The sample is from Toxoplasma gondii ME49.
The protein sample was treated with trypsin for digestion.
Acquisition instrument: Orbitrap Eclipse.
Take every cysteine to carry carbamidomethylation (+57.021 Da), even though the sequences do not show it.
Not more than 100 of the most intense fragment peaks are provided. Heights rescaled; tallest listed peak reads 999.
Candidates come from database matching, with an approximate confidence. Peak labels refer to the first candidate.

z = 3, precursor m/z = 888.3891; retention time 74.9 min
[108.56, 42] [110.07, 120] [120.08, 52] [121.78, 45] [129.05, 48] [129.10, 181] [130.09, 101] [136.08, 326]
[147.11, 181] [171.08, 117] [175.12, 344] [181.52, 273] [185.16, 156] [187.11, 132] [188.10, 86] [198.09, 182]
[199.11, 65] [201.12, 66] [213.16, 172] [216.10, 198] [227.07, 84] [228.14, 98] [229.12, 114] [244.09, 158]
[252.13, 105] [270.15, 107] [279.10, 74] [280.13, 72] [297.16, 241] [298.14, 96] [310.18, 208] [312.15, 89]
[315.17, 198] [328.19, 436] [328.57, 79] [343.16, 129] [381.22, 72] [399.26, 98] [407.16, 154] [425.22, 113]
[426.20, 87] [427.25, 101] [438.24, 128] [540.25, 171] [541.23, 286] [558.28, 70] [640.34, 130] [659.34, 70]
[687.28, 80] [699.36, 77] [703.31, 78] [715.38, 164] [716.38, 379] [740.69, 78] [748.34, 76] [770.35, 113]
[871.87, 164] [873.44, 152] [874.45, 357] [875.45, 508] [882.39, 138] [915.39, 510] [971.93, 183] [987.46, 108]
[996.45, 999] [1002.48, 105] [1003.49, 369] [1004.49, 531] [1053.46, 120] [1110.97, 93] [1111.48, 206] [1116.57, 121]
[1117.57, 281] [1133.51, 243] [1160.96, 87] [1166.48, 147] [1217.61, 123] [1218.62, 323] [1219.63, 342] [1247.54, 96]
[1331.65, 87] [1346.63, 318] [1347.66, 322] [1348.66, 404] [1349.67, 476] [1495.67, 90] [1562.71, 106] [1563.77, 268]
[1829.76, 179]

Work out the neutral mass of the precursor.
2662.145 Da, found by subtracting 1.00728 from the m/z and multiplying the difference by 3.

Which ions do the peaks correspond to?
| m/z | ion |
|---|---|
| 147.11 | y1+ +K |
| 310.18 | y2+ +Y |
| 381.22 | y3+ +A |
| 438.24 | y4+ +G |
| 770.35 | y7+ +TCA |
| 996.45 | y9+ +PE |
| 1133.51 | y10+ +H |
| 1247.54 | y11+ +N |
| 1495.67 | y13+ +FT |
| 748.34 | y13++ |
| 871.87 | y15++ +SC |
| 1829.76 | y16+ +S |
| 915.39 | y16++ |
| 971.93 | y17++ +I |
| 1053.46 | y18++ +Y |
| 1110.97 | y19++ +D |
| 216.10 | b2+ +QS |
| 315.17 | b3+ +V |
| 129.10 | y1-H2O+ |
| 130.09 | y1-NH3+ |
| 1166.48 | y20-NH3++ |
| 198.09 | b2-H2O+ |
| 297.16 | b3-H2O+ |
| 298.14 | b3-NH3+ |
| 425.22 | b4-H2O+ |
| 426.20 | b4-NH3+ |
| 541.23 | b5-NH3+ |
| 703.31 | b6-H2O+ |
| 188.10 | a2+ |
| 882.39 | p-H2O+++ |
| 343.16 | internal-VQD |
| 407.16 | internal-QDY |
| 110.07 | Imm-H |
| 120.08 | Imm-F |
| 136.08 | Imm-Y |
| 1111.48 | y19++ isotope |

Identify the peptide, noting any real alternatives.
1) QSVQDYISSCFTNHPETCAGAYK (near certain)

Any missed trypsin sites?
No.

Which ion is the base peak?
Ion: y9+. m/z: 996.45. Corresponds to the last 9 residues (PETCAGAYK), charge 1+.

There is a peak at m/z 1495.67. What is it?
At m/z 1495.67 the ion is y13+, which denotes the last 13 residues (FTNHPETCAGAYK), charge 1+.